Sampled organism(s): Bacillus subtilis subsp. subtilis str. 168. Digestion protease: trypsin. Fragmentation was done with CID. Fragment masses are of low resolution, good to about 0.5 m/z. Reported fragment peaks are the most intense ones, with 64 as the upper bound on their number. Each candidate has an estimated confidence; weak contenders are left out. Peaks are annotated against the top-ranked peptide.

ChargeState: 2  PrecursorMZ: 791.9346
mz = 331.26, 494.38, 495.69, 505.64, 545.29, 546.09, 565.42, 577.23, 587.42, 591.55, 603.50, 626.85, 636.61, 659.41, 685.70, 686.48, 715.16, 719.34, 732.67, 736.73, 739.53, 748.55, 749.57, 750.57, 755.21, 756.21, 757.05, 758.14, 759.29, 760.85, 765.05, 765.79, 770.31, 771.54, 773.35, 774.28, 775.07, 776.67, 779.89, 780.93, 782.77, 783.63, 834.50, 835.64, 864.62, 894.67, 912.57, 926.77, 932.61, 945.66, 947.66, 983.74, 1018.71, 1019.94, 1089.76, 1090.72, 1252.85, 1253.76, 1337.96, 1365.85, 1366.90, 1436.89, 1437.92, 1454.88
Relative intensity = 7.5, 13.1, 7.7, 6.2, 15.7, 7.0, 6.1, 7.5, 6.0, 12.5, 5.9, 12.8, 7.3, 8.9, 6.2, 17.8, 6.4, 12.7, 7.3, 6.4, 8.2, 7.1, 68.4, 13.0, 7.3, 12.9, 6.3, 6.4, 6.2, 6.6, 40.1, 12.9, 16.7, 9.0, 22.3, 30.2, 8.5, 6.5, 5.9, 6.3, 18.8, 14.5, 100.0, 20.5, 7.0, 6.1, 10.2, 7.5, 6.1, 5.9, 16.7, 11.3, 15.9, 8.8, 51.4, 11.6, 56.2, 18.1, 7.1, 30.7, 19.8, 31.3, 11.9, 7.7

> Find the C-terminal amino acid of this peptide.
Lysine, i.e. K.

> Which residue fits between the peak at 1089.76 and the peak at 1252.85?
The peaks are 163.09 apart, matching tyrosine (Y) with residue mass 163.06.

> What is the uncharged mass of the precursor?
It comes to 1581.855 Da, via (m/z − 1.00728) × 2.

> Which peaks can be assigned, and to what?
331.26 y3 +IAK, 494.38 y4 +Y, 565.42 y5 +A, 636.61 y6 +A, 749.57 y7 +L, 864.62 y8 +D, 834.50 b7, 947.66 b8 +L, 1018.71 b9 +A, 1089.76 b10 +A, 1252.85 b11 +Y, 1365.85 b12 +I, 1436.89 b13 +A, 732.67 y7-17, 945.66 y9-18, 603.50 b5-17, 719.34 b6 or b13^2, 750.57 y7+i, 835.64 b7+i, 1090.72 b10+i, 1253.76 b11+i, 1366.90 b12+i, 1437.92 b13+i

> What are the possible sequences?
YSNRVVDLAAYIAK
P(correct): 0.99
Close rivals: none close

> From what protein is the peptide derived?
Glyceraldehyde-3-phosphate dehydrogenase 1 (gapA, P09124), residues 319 to 332.

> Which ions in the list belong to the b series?
b7, b8, b9, b10, b11, b12 and b13.

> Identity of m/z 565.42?
m/z 565.42 is assigned as y5, that is, the last 5 residues (AYIAK), charge 1+.